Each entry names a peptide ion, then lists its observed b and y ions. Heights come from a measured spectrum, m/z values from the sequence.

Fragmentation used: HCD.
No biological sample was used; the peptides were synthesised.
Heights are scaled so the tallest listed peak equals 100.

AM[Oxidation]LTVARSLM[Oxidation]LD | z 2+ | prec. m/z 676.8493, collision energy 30
219.080, 100.0 b2
247.129, 22.0 y2
332.164, 31.0 b3
394.164, 14.0 y3
423.729, 6.0 b8^2+
433.212, 12.0 b4
480.271, 8.0 b9^2+
553.788, 18.0 b10^2+
750.381, 12.0 y6
759.418, 11.0 b7
821.419, 52.0 y7
846.450, 7.0 b8
920.487, 47.0 y8
959.534, 21.0 b9
1021.535, 71.0 y9
1106.570, 23.0 b10
1134.619, 75.0 y10

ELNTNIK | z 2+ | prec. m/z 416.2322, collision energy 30
147.113, 34.0 y1
243.134, 5.0 b2
260.197, 24.0 y2
295.169, 1.0 y5^2+
351.711, 3.0 y6^2+
374.240, 31.0 y3
475.287, 54.0 y4
589.330, 100.0 y5
702.414, 7.0 y6

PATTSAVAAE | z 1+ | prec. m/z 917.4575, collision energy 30
169.097, 16.5 b2
270.145, 38.1 b3
371.193, 37.1 b4
529.262, 100.0 b6
628.330, 69.1 b7
699.367, 29.9 b8
770.404, 15.5 b9

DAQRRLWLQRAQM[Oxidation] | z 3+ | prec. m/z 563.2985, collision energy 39
166.053, 88.9 y1
187.071, 55.6 b2
314.170, 77.8 b5^2+
370.712, 11.1 b6^2+
463.751, 33.3 b7^2+
520.293, 100.0 b8^2+
584.323, 77.8 b9^2+
649.309, 33.3 y5
697.892, 33.3 b11^2+
740.416, 11.1 b6
751.412, 11.1 y11^2+
761.921, 22.2 b12^2+
762.393, 44.4 y6

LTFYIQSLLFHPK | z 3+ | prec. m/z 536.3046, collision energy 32
147.113, 23.0 y1
215.139, 51.0 b2
244.166, 97.0 y2
362.207, 14.0 b3
381.224, 38.0 y3
485.279, 18.0 y8^2+
525.271, 32.0 b4
528.293, 61.0 y4
623.353, 15.0 y10^2+
638.355, 14.0 b5
641.377, 83.0 y5
696.887, 18.0 y11^2+
754.461, 42.0 y6
841.493, 100.0 y7
969.552, 72.0 y8
1082.636, 48.0 y9
1245.699, 19.0 y10

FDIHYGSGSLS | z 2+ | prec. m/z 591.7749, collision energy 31
106.050, 56.7 y1
110.071, 17.8 immonium H
219.134, 45.6 y2
263.103, 17.8 b2
376.187, 1.1 b3
410.685, 2.2 b7^2+
439.196, 2.2 b8^2+
482.712, 11.1 b9^2+
507.241, 4.4 y6
513.246, 45.6 b4
670.304, 6.7 y7
676.309, 38.9 b5
733.330, 12.2 b6
807.363, 3.3 y8
820.362, 12.2 b7
877.384, 21.1 b8
920.447, 4.4 y9
964.416, 100.0 b9
1035.474, 2.2 y10
1077.500, 6.7 b10

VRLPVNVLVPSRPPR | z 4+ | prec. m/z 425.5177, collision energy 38
175.119, 16.0 y1
185.134, 4.0 b3^2+
233.660, 10.0 b4^2+
237.142, 2.0 y6^3+
256.177, 33.0 b2
263.166, 1.0 y4^2+
272.172, 2.0 y2
306.682, 3.0 y5^2+
340.216, 2.0 b6^2+
355.209, 100.0 y6^2+
369.224, 13.0 y3
369.261, 78.0 b3
389.750, 1.0 b7^2+
404.743, 54.0 y7^2+
461.285, 50.0 y8^2+
466.314, 3.0 b4
510.819, 19.0 y9^2+
565.382, 28.0 b5
567.841, 20.0 y10^2+
612.358, 2.0 y5
679.425, 45.0 b6
709.410, 32.0 y6
778.493, 5.0 b7
808.479, 3.0 y7
891.577, 2.0 b8
921.563, 2.0 y8

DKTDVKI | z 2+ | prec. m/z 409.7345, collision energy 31
132.102, 54.0 y1
244.129, 46.0 b2
260.197, 100.0 y2
345.177, 27.0 b3
359.265, 40.0 y3
460.204, 78.0 b4
474.292, 7.0 y4
559.272, 38.0 b5
575.340, 60.0 y5
687.367, 15.0 b6

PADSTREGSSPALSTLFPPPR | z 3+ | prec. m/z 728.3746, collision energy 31
169.097, 10.0 b2
175.119, 9.0 y1
233.642, 14.0 y4^2+
272.172, 7.0 y2
284.124, 5.0 b3
307.176, 2.0 y5^2+
369.224, 16.0 y3
371.156, 1.0 b4
466.277, 100.0 y4
494.720, 8.0 b10^2+
543.247, 8.0 b11^2+
578.765, 41.0 b12^2+
598.345, 2.0 y11^2+
613.346, 64.0 y5
635.307, 23.0 b13^2+
678.823, 8.0 b14^2+
726.430, 21.0 y6
757.348, 1.0 b7
785.889, 3.0 b16^2+
827.477, 15.0 y7
901.401, 4.0 b9
914.509, 27.0 y8
950.500, 3.0 y18^2+
988.433, 16.0 b10
1008.013, 6.0 y19^2+
1027.594, 6.0 y9
1043.532, 4.0 y20^2+
1098.631, 2.0 y10
1156.523, 16.0 b12
1195.683, 2.0 y11
1269.607, 6.0 b13
1457.687, 1.0 b15